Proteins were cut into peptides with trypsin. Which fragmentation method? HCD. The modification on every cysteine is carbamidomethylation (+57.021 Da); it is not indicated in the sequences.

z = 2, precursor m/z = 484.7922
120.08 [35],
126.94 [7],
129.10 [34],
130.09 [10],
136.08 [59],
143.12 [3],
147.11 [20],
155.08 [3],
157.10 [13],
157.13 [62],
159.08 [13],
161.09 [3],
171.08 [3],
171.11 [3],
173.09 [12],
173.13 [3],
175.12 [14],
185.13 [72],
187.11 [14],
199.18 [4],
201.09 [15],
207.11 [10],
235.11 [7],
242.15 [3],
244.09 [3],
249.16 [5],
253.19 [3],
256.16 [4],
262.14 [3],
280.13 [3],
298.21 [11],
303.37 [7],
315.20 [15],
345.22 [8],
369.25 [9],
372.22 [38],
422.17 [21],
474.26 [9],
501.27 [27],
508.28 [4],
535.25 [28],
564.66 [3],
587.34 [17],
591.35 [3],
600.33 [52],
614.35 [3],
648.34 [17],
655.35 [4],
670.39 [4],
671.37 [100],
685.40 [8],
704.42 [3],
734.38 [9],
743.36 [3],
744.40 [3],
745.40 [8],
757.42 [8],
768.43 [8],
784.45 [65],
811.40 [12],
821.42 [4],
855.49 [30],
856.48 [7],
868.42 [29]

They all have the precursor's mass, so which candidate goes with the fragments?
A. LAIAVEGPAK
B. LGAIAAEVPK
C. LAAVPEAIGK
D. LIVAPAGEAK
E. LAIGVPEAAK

Which one? A, LAIAVEGPAK.

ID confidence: confident, 99%
Assigned peaks: 129.10 = y1-H2O, 130.09 = y1-NH3, 143.12 = int. AV-CO, 147.11 = y1, 155.08 = int. GP, 157.13 = a2, 171.11 = int. AV, 185.13 = b2, 256.16 = int. AIA, 298.21 = b3, 315.20 = y3, 369.25 = b4, 372.22 = y4, 501.27 = y5, 600.33 = y6, 671.37 = y7, 784.45 = y8, 855.49 = y9